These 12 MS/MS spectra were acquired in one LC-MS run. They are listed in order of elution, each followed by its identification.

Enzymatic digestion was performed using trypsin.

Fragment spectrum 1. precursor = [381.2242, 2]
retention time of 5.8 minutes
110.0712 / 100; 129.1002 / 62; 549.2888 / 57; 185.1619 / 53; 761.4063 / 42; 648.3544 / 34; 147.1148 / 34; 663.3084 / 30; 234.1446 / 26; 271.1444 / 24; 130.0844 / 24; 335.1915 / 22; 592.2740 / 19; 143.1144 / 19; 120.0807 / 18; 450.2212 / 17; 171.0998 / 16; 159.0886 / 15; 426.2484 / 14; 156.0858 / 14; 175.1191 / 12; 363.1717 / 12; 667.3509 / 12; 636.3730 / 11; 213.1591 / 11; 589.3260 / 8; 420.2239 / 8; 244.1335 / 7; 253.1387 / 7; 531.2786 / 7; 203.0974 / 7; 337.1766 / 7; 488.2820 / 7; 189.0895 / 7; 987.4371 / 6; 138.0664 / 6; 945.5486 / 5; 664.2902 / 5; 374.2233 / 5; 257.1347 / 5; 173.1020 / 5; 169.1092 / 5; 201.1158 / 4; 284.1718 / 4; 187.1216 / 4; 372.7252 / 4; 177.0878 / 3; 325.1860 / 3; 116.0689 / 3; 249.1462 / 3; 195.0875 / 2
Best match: IVVDTSK (prob. 99%)
Assignments: 130.0844: y1-NH3+; 147.1148: y1+; 185.1619: a2+; 213.1591: b2+; 234.1446: y2+; 335.1915: y3+; 450.2212: y4+; 531.2786: y5-H2O+; 549.2888: y5+; 648.3544: y6+

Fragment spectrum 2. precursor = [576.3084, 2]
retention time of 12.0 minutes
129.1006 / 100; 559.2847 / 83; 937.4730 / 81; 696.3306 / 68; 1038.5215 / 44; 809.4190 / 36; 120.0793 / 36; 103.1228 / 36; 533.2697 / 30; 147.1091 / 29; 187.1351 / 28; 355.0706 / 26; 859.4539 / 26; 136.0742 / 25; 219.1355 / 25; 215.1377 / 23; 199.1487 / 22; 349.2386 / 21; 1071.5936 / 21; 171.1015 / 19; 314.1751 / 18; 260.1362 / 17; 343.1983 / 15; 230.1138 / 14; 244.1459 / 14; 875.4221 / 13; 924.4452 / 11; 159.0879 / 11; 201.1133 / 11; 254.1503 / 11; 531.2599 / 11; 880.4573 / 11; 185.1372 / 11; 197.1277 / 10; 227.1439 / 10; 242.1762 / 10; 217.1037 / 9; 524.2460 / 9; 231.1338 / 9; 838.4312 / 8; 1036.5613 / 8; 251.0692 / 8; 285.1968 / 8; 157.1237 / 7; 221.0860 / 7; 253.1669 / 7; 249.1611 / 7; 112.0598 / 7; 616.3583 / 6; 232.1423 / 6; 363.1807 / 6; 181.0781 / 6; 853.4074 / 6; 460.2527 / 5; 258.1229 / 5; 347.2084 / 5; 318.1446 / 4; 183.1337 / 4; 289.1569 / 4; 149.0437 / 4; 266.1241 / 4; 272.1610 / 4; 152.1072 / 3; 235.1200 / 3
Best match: ITGAIYGEATR (prob. 99%)
Assignments: 136.0742: immonium Y; 197.1277: b2-H2O+; 215.1377: b2+; 230.1138: int. TGA; 254.1503: b3-H2O+; 272.1610: b3+; 343.1983: b4+; 347.2084: y3+; 533.2697: y5+; 696.3306: y6+; 809.4190: y7+; 880.4573: y8+; 937.4730: y9+; 1038.5215: y10+

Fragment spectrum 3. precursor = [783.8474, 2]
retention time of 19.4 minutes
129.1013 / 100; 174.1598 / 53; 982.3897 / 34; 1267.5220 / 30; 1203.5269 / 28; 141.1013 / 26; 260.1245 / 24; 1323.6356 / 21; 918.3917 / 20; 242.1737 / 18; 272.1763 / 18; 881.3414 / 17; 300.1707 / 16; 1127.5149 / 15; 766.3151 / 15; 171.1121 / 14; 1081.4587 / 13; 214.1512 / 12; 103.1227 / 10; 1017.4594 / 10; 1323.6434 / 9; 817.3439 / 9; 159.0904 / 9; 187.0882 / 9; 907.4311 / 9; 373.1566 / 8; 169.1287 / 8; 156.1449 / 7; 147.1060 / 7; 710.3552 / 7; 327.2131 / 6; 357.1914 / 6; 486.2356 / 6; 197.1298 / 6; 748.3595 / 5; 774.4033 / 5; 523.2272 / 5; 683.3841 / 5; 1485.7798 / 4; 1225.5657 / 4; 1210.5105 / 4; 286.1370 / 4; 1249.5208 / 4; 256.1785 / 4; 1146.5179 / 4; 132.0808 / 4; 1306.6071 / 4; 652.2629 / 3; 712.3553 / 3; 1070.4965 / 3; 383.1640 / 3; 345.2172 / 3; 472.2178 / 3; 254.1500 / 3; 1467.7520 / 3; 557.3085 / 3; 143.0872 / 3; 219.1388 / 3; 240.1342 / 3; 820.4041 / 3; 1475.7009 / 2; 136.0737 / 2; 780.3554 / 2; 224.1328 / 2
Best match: LWGEVTENDSM(+15.99)NR (prob. 99%)
Assignments: 159.0904: immonium W; 272.1763: a2+; 300.1707: b2+; 357.1914: b3+; 472.2178: int. WGEV; 486.2356: b4+; 523.2272: y4+; 817.3439: y7-CH4SO+; 881.3414: y7+; 918.3917: y8-CH4SO+; 982.3897: y8+; 1017.4594: y9-CH4SO+; 1081.4587: y9+; 1203.5269: y11-CH4SO+; 1210.5105: y10+; 1249.5208: y11-H2O+; 1267.5220: y11+

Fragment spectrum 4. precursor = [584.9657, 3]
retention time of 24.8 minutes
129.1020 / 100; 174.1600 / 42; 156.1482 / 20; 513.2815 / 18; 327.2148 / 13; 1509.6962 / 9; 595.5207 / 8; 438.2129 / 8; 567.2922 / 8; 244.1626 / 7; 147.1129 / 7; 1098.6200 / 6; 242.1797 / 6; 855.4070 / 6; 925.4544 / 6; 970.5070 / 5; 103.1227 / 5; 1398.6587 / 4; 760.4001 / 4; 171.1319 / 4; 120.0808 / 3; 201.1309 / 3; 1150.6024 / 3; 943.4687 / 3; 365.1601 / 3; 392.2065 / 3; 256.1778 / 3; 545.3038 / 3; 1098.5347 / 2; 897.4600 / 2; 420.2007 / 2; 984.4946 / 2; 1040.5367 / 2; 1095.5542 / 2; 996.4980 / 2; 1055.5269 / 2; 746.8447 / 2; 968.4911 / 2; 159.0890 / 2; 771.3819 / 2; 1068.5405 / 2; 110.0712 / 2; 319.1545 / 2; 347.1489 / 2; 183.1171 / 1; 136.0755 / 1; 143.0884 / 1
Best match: LLQNWNSHSQGPFPK (prob. 90%)
Assignments: 110.0712: immonium H; 120.0808: immonium F; 129.1020: y1-H2O+; 147.1129: y1+; 244.1626: y2+; 545.3038: y5+; 760.4001: y7+; 897.4600: y8+; 984.4946: y9+; 1098.5347: y10+; 1398.6587: y12+

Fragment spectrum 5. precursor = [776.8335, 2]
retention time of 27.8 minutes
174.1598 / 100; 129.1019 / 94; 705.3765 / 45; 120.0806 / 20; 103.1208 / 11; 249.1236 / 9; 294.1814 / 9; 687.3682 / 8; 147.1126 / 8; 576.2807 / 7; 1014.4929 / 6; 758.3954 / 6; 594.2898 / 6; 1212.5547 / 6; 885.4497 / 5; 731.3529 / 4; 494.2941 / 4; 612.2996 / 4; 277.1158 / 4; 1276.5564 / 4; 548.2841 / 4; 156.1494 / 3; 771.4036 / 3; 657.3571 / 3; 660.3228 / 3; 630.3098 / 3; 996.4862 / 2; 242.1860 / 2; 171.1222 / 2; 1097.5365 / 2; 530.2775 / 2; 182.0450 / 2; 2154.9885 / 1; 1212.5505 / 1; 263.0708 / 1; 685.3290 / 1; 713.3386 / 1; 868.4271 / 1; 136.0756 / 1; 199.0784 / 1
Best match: FEDM(+15.99)ENNYTVFK (prob. 99%)
Assignments: 120.0806: immonium F; 129.1019: y1-H2O+; 136.0756: immonium Y; 147.1126: y1+; 249.1236: a2+; 277.1158: b2+; 294.1814: y2+; 494.2941: y4+; 657.3571: y5+; 771.4036: y6+; 868.4271: y7-NH3+; 885.4497: y7+; 996.4862: y8-H2O+; 1014.4929: y8+; 1212.5547: y10-CH4SO+; 1276.5564: y10+

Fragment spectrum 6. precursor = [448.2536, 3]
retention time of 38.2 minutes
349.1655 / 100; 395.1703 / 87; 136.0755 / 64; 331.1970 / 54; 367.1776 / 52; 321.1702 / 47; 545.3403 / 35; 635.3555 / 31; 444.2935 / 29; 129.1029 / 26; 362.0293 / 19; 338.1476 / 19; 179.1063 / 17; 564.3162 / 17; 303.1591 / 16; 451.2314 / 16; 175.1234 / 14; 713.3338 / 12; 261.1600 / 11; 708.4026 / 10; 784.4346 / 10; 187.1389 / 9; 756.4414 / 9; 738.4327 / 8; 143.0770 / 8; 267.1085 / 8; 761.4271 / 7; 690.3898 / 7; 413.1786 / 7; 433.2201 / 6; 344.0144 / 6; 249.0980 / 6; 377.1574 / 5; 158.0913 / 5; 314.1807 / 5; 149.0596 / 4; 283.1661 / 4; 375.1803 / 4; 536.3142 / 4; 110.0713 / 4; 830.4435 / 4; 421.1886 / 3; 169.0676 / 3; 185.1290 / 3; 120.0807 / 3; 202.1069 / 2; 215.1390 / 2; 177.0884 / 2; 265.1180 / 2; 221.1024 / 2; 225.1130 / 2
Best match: EHALLAYTLGVR (prob. 99%)
Assignments: 110.0713: immonium H; 136.0755: immonium Y; 158.0913: y1-NH3+; 249.0980: b2-H2O+; 267.1085: b2+; 314.1807: y3-NH3+; 338.1476: b3+; 433.2201: b4-H2O+; 444.2935: y4+; 451.2314: b4+; 545.3403: y5+; 564.3162: b5+; 635.3555: b6+; 690.3898: y6-H2O+; 708.4026: y6+; 761.4271: y7-H2O+

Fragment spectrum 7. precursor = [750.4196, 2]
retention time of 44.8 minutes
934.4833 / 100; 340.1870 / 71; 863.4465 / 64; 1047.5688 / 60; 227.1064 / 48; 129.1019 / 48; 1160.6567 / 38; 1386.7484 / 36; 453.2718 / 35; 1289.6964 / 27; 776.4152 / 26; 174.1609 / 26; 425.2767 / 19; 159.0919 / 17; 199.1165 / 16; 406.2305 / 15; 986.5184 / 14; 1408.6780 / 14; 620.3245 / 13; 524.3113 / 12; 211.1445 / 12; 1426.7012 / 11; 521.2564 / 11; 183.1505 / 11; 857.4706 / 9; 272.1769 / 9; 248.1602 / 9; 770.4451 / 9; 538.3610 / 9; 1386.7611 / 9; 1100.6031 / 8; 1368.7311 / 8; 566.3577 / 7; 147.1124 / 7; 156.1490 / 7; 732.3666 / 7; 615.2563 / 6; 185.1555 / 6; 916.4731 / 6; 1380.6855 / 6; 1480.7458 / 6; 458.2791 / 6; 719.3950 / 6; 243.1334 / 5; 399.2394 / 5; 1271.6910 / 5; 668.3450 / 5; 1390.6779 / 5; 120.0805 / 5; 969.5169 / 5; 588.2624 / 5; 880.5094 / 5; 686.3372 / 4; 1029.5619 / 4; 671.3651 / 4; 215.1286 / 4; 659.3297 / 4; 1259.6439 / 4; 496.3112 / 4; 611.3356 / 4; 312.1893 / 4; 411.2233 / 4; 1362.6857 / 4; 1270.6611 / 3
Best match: IPELLASGVVDSATK (prob. 99%)
Assignments: 129.1019: y1-H2O+; 147.1124: y1+; 183.1505: a2+; 211.1445: b2+; 243.1334: int. EL; 248.1602: y2+; 312.1893: a3+; 340.1870: b3+; 406.2305: y4+; 425.2767: a4+; 453.2718: b4+; 521.2564: y5+; 524.3113: int. PELLA; 538.3610: a5+; 566.3577: b5+; 620.3245: y6+; 719.3950: y7+; 776.4152: y8+; 863.4465: y9+; 880.5094: b9+; 916.4731: y10-H2O+; 934.4833: y10+; 1029.5619: y11-H2O+; 1047.5688: y11+; 1160.6567: y12+; 1271.6910: y13-H2O+; 1289.6964: y13+; 1368.7311: y14-H2O+; 1386.7484: y14+

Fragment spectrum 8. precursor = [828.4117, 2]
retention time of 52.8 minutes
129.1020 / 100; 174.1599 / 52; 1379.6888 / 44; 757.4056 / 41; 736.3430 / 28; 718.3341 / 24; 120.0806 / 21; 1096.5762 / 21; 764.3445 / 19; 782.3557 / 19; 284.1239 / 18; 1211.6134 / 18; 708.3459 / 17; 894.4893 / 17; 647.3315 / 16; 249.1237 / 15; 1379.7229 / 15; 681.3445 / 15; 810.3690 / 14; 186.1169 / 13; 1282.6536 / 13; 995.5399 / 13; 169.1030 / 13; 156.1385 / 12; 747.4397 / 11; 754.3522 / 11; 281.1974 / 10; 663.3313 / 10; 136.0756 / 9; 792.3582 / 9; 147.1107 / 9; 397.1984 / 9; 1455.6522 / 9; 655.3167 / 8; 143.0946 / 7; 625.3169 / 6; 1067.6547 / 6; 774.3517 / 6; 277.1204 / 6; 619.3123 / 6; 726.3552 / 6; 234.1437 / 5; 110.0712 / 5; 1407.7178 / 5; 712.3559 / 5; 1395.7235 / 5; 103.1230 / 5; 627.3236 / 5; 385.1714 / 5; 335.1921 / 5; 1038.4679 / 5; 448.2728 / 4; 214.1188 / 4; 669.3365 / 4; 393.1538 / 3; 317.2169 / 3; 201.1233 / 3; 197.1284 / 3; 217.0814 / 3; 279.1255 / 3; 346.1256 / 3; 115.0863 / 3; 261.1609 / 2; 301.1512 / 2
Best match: FEPADTTFVAELTSK (prob. 99%)
Assignments: 120.0806: immonium F; 129.1020: y1-H2O+; 147.1107: y1+; 234.1437: y2+; 249.1237: a2+; 277.1204: b2+; 284.1239: int. PAD; 335.1921: y3+; 385.1714: int. PADT; 448.2728: y4+; 681.3445: y13-H2O++; 894.4893: y8+; 995.5399: y9+; 1096.5762: y10+; 1211.6134: y11+; 1282.6536: y12+; 1379.6888: y13+

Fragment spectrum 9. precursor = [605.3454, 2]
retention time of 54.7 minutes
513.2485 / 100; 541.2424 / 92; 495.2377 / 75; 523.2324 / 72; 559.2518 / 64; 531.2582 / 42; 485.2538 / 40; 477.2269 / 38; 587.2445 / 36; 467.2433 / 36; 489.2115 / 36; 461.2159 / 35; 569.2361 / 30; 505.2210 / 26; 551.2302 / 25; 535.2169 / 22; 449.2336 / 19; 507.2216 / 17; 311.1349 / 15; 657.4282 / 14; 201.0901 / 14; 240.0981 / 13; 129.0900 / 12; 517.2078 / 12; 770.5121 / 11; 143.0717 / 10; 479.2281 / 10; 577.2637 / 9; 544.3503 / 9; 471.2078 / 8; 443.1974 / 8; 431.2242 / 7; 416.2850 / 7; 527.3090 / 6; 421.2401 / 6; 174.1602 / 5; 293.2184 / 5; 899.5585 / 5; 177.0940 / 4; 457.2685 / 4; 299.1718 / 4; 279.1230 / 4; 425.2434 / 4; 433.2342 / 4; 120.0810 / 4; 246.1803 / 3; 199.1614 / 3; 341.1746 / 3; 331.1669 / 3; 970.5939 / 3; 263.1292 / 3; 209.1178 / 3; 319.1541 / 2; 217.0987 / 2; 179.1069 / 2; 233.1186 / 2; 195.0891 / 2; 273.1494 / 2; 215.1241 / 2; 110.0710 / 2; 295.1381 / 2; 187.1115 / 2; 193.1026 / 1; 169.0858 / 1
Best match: (-17.03)-QQAELIQGLVK (prob. 90%)
Assignments: 240.0981: b2+; 246.1803: y2+; 311.1349: b3+; 416.2850: y4+; 544.3503: y5+; 657.4282: y6+; 770.5121: y7+; 899.5585: y8+; 970.5939: y9+

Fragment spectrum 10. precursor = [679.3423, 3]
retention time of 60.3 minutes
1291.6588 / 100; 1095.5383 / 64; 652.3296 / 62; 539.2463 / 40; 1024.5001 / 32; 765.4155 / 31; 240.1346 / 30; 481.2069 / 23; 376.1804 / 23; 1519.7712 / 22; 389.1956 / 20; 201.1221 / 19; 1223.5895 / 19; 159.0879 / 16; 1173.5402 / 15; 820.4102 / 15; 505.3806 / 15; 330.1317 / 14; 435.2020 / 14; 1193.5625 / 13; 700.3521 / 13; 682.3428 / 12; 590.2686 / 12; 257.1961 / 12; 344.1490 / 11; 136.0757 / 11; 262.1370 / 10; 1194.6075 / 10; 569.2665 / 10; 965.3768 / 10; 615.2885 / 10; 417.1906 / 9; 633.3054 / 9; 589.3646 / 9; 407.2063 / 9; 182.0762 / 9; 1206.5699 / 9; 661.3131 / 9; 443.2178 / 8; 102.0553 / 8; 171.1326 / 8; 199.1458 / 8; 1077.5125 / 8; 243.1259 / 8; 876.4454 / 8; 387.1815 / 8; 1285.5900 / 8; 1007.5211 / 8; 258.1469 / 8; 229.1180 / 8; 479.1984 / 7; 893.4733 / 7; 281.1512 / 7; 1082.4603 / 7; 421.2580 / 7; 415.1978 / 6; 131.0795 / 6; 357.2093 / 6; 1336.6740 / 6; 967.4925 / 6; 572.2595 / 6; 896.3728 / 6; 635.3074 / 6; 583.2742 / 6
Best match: ASVVDDIIESNQILYNDK (prob. 99%)
Assignments: 102.0553: immonium E; 131.0795: a2+; 136.0757: immonium Y; 240.1346: b3-H2O+; 258.1469: b3+; 262.1370: y2+; 330.1317: int. VDD; 357.2093: b4+; 376.1804: y3+; 539.2463: y4+; 635.3074: y5-NH3+; 652.3296: y5+; 682.3428: b7-H2O+; 700.3521: b7+; 765.4155: y6+; 876.4454: y7-NH3+; 893.4733: y7+; 1007.5211: y8+; 1077.5125: y9-NH3+; 1206.5699: y10-NH3+; 1223.5895: y10+; 1336.6740: y11+

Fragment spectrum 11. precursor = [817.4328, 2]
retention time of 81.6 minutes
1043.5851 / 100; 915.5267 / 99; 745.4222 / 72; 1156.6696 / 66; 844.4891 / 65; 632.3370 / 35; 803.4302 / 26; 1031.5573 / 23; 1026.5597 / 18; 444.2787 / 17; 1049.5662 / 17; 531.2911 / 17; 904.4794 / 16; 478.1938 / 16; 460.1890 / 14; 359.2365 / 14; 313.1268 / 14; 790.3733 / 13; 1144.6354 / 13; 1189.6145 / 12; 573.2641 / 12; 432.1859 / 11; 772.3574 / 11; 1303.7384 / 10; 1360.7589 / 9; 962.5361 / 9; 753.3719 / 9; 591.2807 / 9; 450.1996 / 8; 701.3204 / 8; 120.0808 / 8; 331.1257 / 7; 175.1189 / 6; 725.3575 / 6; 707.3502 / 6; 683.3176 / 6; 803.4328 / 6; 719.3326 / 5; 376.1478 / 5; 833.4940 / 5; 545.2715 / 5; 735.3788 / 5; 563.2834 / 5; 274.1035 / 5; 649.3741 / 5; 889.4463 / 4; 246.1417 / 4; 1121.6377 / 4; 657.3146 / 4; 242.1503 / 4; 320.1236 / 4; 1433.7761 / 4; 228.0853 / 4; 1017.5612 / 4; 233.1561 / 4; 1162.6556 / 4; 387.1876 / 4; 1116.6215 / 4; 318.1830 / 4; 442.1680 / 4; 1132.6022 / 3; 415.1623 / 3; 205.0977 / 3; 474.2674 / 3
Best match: DGTGFLQAVLTGDLAR (prob. 99%)
Assignments: 120.0808: immonium F; 175.1189: y1+; 205.0977: int. GF; 242.1503: int. LQ; 274.1035: b3+; 318.1830: int. GFL; 331.1257: b4+; 359.2365: y3+; 387.1876: int. LTGD; 450.1996: a5+; 474.2674: y4+; 478.1938: b5+; 531.2911: y5+; 563.2834: a6+; 573.2641: b6-H2O+; 591.2807: b6+; 632.3370: y6+; 701.3204: b7-H2O+; 719.3326: b7+; 745.4222: y7+; 772.3574: b8-H2O+; 790.3733: b8+; 844.4891: y8+; 889.4463: b9+; 915.5267: y9+; 1026.5597: y10-NH3+; 1043.5851: y10+; 1156.6696: y11+; 1303.7384: y12+; 1360.7589: y13+

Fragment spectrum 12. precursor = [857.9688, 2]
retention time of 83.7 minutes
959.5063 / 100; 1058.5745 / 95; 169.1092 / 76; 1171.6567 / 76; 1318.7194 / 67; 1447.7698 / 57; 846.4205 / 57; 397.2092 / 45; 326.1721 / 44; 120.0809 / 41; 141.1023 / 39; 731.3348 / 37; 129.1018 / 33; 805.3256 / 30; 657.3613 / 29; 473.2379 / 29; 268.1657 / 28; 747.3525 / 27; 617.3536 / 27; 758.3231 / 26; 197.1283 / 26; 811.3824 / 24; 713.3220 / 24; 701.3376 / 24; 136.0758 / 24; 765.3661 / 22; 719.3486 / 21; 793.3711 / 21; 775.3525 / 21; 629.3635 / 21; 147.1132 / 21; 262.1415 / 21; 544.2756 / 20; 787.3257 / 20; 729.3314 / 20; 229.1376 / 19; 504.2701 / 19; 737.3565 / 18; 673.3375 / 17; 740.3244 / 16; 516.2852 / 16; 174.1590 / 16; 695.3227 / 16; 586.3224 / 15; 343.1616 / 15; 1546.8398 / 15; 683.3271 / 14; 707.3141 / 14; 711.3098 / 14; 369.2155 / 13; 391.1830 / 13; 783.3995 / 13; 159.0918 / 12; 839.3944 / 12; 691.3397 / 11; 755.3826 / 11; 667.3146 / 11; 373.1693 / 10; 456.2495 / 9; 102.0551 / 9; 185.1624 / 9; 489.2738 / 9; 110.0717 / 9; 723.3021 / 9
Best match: APVEFLVLNDLLEDK (prob. 99%)
Assignments: 102.0551: immonium E; 120.0809: immonium F; 129.1018: y1-H2O+; 141.1023: a2+; 147.1132: y1+; 197.1283: int. PV; 262.1415: y2+; 268.1657: b3+; 326.1721: int. PVE; 343.1616: int. LND; 369.2155: a4+; 373.1693: y3-H2O+; 391.1830: y3+; 397.2092: b4+; 456.2495: int. LNDL; 473.2379: int. PVEF; 489.2738: int. VEFL; 504.2701: y4+; 516.2852: a5+; 544.2756: b5+; 586.3224: int. PVEFL; 617.3536: y5+; 629.3635: a6+; 657.3613: b6+; 846.4205: y7+; 959.5063: y8+; 1058.5745: y9+; 1171.6567: y10+; 1318.7194: y11+; 1447.7698: y12+; 1546.8398: y13+